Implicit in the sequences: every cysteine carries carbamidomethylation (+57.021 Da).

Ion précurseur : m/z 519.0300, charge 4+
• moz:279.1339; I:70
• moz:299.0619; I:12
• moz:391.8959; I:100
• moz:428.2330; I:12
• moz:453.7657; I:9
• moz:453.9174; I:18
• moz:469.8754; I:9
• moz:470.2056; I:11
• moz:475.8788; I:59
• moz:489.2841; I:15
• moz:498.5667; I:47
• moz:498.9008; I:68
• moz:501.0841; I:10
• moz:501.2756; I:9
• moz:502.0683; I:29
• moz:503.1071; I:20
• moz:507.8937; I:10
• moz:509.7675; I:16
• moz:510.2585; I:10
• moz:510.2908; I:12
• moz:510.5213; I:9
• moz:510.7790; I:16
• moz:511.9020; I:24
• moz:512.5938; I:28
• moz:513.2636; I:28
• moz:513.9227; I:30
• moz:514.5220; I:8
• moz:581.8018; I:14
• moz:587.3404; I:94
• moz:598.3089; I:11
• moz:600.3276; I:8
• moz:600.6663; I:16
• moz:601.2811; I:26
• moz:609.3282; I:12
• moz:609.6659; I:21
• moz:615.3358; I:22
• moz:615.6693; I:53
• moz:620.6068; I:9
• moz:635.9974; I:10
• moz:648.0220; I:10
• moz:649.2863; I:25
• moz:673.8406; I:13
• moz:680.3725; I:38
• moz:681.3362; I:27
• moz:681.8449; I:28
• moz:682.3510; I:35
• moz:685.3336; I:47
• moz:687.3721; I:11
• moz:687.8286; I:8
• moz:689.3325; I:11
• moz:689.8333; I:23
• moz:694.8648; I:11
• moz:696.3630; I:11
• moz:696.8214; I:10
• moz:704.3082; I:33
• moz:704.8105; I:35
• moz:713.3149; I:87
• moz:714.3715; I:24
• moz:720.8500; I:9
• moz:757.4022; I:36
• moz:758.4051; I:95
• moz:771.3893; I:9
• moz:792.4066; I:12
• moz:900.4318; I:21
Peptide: TQEELLGEPVAGGKGKGKGFA [90%]
Monoisotopic mass: 2072.0902 Da | Cleavages seen: 7 of 20 | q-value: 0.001 | Organism: Chlamydomonas reinhardtii | Precursor neutral mass: 2072.091 Da | Order not shown by the fragments: T1-Q2, E3-L5, P9-V10, G12-A21
Interpreted peaks: 453.7657 = y10 2+; 489.2841 = y11 2+; 587.3404 = y13 2+; 391.8959 = y13 3+; 680.3725 = y15 2+; 453.9174 = y15 3+; 615.3358 = y19 3+; 601.2811 = b5; 714.3715 = b6; 771.3893 = b7; 900.4318 = b8; 696.3630 = b6-H2O

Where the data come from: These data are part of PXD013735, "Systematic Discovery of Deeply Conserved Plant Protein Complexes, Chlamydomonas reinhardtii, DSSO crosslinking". This one is from Chlamydomonas reinhardtii. Recorded for this sample: run type: fraction series; strain: UTEX 90; material: whole-cell native extract; treatment: DSSO crosslinking (0.5 mM, 1 hour); extract: size exclusion chromatography fraction of native extract; fraction: SEC fraction 14. The peptides result from digestion with chymotrypsin. Instrument: Orbitrap Fusion Lumos, CID.